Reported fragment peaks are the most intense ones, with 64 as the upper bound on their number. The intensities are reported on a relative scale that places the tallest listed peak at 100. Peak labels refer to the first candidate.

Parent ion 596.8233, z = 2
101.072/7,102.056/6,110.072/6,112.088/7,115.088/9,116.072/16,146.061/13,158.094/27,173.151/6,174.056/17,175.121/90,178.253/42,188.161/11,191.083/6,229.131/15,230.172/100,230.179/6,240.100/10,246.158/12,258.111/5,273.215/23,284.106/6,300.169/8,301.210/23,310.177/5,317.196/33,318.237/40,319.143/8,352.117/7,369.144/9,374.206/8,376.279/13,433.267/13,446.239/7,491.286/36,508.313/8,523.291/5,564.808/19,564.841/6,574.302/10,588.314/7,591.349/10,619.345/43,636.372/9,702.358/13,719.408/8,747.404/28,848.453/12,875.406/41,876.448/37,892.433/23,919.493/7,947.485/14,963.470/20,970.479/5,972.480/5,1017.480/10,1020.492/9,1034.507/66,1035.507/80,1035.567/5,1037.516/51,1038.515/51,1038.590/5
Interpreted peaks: 175.121 y1 +R, 246.158 y2 +A, 317.196 y3 +A, 446.239 y4 +E, 574.302 y5 +Q, 702.358 y6 +Q, 892.433 y7 +W(+3.99), 301.210 b1 +(+229.16)-A, 491.286 b2 +W(+3.99), 619.345 b3 +Q, 747.404 b4 +Q, 876.448 b5 +E, 947.485 b6 +A, 158.094 y1-NH3, 229.131 y2-NH3, 300.169 y3-NH3, 875.406 y7-NH3, 273.215 a1, 591.349 a3, 719.408 a4, 848.453 a5, 919.493 a6, 588.314 precursor-NH3 2+, 101.072 imm Q, 102.056 imm E, 112.088 imm R-NH3, 230.172 intact tag
Rank 1: (+229.16)-AW(+3.99)QQEAAR - good, 90%
Calculated mass: 1191.6199 Da; Error: +10.2 ppm; Share of listed intensity explained: 51%; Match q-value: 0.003; Species: Desulfitobacterium hafniense; Order not fixed by the main ion series: none

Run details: organism=Desulfitobacterium hafniense DCB-2. Experimental condition: strain: DCB-2; material: cells; extract: OFF-Gel peptide fraction; fraction: 07. Cleavage enzyme: trypsin. Instrument = Orbitrap Fusion Lumos; fragmentation = HCD.